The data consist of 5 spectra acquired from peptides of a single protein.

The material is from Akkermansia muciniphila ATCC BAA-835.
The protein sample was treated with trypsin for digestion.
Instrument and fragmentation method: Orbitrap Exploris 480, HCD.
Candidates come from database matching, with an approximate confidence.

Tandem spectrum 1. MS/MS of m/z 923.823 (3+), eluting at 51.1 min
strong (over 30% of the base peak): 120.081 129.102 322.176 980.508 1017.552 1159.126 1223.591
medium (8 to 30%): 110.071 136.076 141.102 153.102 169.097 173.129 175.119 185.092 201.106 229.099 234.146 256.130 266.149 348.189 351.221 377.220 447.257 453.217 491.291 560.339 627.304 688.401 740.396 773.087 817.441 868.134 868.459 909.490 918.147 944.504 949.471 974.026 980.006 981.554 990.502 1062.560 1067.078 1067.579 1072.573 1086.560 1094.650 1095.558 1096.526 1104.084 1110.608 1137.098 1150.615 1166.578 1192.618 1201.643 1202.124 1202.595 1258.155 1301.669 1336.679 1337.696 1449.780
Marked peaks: 234.146 -> y2 +SK, 348.189 -> y3 +N, 447.257 -> y4 +V, 560.339 -> y5 +L, 688.401 -> y6 +Q, 817.441 -> y7 +E, 980.508 -> y8 +Y, 1166.578 -> y10 +AD, 1223.591 -> y11 +G, 1336.679 -> y12 +L, 1449.780 -> y13 +L, 974.026 -> y18(2+), 1017.552 -> y19(2+) +S, 1067.078 -> y20(2+) +V, 1110.608 -> y21(2+) +S, 1159.126 -> y22(2+) +P, 322.176 -> b3 +[Gln->pyro-Glu]-QLP, 453.217 -> b4 +M, 1192.618 -> b12, 129.102 -> y1-H2O, 1150.615 -> y22-NH3(2+), 918.147 -> precursor-NH3(3+), 185.092 -> internal-PS, 201.106 -> internal-PM-CO, 229.099 -> internal-PM, 136.076 -> Y immonium, 1067.579 -> y20(2+) M+1
Peptide candidates: {"[Gln->pyro-Glu]-QLPMPSVSGAQIKLLGADYEQLVNSK": "99%"}

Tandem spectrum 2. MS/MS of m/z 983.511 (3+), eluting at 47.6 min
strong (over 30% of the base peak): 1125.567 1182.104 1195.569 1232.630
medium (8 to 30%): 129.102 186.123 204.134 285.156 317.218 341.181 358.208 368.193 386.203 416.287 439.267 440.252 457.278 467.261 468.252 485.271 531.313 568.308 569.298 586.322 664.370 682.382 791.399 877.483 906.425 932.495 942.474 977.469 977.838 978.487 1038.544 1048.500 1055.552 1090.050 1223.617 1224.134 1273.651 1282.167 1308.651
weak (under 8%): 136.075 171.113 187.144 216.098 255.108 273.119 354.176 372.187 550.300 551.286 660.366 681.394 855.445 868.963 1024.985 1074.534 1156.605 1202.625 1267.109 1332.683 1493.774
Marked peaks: 204.134 -> y2 +GK, 317.218 -> y3 +L, 416.287 -> y4 +V, 531.313 -> y5 +D, 660.366 -> y6 +E, 791.399 -> y7 +M, 906.425 -> y8 +D, 977.469 -> y9 +A, 1048.500 -> y10 +A, 1195.569 -> y11 +F, 1308.651 -> y12 +L, 1493.774 -> y14 +GK, 932.495 -> y17(2+) +KEL, 1038.544 -> y19(2+) +PD, 1090.050 -> y20(2+) +C, 1125.567 -> y21(2+) +A, 1182.104 -> y22(2+) +I, 1232.630 -> y23(2+) +T, 1282.167 -> y24(2+) +V, 1332.683 -> y25(2+) +T, 171.113 -> b2 +LG, 285.156 -> b3 +N, 386.203 -> b4 +T, 485.271 -> b5 +V, 586.322 -> b6 +T, 877.483 -> b17(2+), 1267.109 -> b24(2+), 129.102 -> y1-H2O, 186.123 -> y2-H2O, 1223.617 -> y23-H2O(2+), 1224.134 -> y23-NH3(2+), 1273.651 -> y24-NH3(2+), 368.193 -> b4-H2O, 467.261 -> b5-H2O, 468.252 -> b5-NH3, 568.308 -> b6-H2O, 569.298 -> b6-NH3, 681.394 -> b7-H2O, 682.382 -> b7-NH3, 855.445 -> b9-H2O, 868.963 -> b17-NH3(2+), 358.208 -> a4, 457.278 -> a5, 977.838 -> precursor-NH3(3+), 216.098 -> internal-NT, 255.108 -> internal-GNT-H2O, 273.119 -> internal-GNT, 341.181 -> internal-PDK, 372.187 -> internal-GNTV
Peptide candidates: {"LGNTVTIACPDKELGKLFAADMEDVLGK": "99%"}

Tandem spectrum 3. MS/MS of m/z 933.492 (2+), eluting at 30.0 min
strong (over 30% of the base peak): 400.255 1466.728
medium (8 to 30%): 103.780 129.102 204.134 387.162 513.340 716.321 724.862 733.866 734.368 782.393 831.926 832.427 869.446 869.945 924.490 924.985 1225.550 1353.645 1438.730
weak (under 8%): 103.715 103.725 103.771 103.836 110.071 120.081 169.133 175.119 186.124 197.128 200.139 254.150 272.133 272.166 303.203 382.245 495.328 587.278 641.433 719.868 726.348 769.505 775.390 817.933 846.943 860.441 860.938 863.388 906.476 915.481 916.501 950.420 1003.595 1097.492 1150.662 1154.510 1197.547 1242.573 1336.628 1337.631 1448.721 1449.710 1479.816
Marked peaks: 204.134 -> y2 +GK, 303.203 -> y3 +V, 400.255 -> y4 +P, 513.340 -> y5 +L, 641.433 -> y6 +K, 1003.595 -> y10, 1150.662 -> y11 +F, 1479.816 -> y14 +SLE, 272.133 -> b2 +RD, 387.162 -> b3 +D, 587.278 -> b5 +SL, 716.321 -> b6 +E, 863.388 -> b7 +F, 950.420 -> b8 +S, 1097.492 -> b9 +F, 1154.510 -> b10 +G, 1225.550 -> b11 +A, 1353.645 -> b12 +K, 1466.728 -> b13 +L, 733.866 -> b13(2+), 782.393 -> b14(2+) +P, 831.926 -> b15(2+) +V, 860.441 -> b16(2+) +G, 129.102 -> y1-H2O, 186.124 -> y2-H2O, 382.245 -> y4-H2O, 1336.628 -> b12-NH3, 1448.721 -> b13-H2O, 1449.710 -> b13-NH3, 724.862 -> b13-H2O(2+), 1197.547 -> a11, 1438.730 -> a13, 924.490 -> precursor-H2O(2+), 924.985 -> precursor-NH3(2+), 169.133 -> internal-PV-CO, 197.128 -> internal-PV, 200.139 -> internal-AK, 254.150 -> internal-PVG, 120.081 -> F immonium, 734.368 -> b13(2+) M+1, 832.427 -> b15(2+) M+1, 860.938 -> b16(2+) M+1, 1337.631 -> b12-NH3 M+1
Peptide candidates: {"RDDSLEFSFGAKLPVGK": "99%"}

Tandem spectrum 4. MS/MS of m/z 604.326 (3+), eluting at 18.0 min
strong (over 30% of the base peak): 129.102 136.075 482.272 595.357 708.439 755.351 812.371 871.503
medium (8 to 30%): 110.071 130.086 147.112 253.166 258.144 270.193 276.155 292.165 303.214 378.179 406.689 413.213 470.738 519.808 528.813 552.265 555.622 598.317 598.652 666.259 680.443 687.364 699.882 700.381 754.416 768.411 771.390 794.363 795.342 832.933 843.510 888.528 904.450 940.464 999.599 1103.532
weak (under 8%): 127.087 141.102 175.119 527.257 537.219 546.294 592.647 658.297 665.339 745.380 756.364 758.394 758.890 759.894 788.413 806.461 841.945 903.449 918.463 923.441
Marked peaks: 147.112 -> y1 +K, 276.155 -> y2 +E, 413.213 -> y3 +H, 527.257 -> y4 +N, 658.297 -> y5 +M, 755.351 -> y6 +P, 378.179 -> y6(2+), 812.371 -> y7 +G, 406.689 -> y7(2+), 940.464 -> y8 +K, 470.738 -> y8(2+), 1103.532 -> y9 +Y, 552.265 -> y9(2+), 771.390 -> y13(2+), 270.193 -> b2 +LR, 482.272 -> b4 +PD, 595.357 -> b5 +L, 708.439 -> b6 +I, 871.503 -> b7 +Y, 999.599 -> b8 +K, 528.813 -> b9(2+) +G, 699.882 -> b12(2+) +PMN, 768.411 -> b13(2+) +H, 832.933 -> b14(2+) +E, 129.102 -> y1-H2O, 130.086 -> y1-NH3, 258.144 -> y2-H2O, 794.363 -> y7-H2O, 795.342 -> y7-NH3, 923.441 -> y8-NH3, 253.166 -> b2-NH3, 127.087 -> b2-NH3(2+), 175.119 -> b3-H2O(2+), 519.808 -> b9-H2O(2+), 759.894 -> b13-NH3(2+), 680.443 -> a6, 843.510 -> a7, 598.317 -> precursor-H2O(3+), 598.652 -> precursor-NH3(3+), 292.165 -> internal-YK, 110.071 -> H immonium, 136.075 -> Y immonium, 700.381 -> b12(2+) M+1
Peptide candidates: {"LRPDLIYKGPMNHEK": "99%"}

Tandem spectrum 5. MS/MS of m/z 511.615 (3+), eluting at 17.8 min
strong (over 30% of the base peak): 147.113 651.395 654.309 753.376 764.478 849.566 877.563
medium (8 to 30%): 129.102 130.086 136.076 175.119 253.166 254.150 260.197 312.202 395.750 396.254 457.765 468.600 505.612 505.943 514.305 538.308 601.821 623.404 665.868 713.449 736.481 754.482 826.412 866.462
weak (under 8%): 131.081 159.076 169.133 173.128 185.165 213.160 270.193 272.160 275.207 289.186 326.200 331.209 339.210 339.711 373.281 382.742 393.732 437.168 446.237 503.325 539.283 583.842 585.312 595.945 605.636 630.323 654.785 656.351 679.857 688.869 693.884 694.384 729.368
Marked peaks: 175.119 -> y1 +R, 331.209 -> y3 +GV, 446.237 -> y4 +D, 393.732 -> y7(2+) +IAR, 457.765 -> y8(2+) +Q, 514.305 -> y9(2+) +L, 468.600 -> y12(3+) +GYR, 601.821 -> b10(2+), 630.323 -> b11(2+) +G, 679.857 -> b12(2+) +V, 585.312 -> y5-NH3, 656.351 -> y6-NH3, 583.842 -> y10-NH3(2+), 693.884 -> y12-NH3(2+), 729.368 -> b6-H2O, 159.076 -> a2, 505.612 -> precursor-H2O(3+), 505.943 -> precursor-NH3(3+), 136.076 -> Y immonium, 694.384 -> y12-NH3(2+) M+1
Peptide candidates: {"EGYRLQIARDGVR": "99%"}
Another precursor seems to contribute: IRPNGILIK (2+), giving 147.113 -> y1, 260.197 -> y2, 270.193 -> b2, 373.281 -> y3, 538.308 -> b5, 651.395 -> b6, 754.482 -> y7, 764.478 -> b7, 877.563 -> b8

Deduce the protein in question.
Beta-hexosaminidase Amuc_2136 (Amuc_2136, B2UPR7).

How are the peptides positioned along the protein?
QLPMPSVSGAQIKLLGADYEQLVNSK (40-65), LGNTVTIACPDKELGKLFAADMEDVLGK (129-156), EGYRLQIARDGVR (182-194), LRPDLIYKGPMNHEK (351-365), RDDSLEFSFGAKLPVGK (665-681).

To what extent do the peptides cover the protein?
The coverage comes to 99 of 756 residues, or 13%.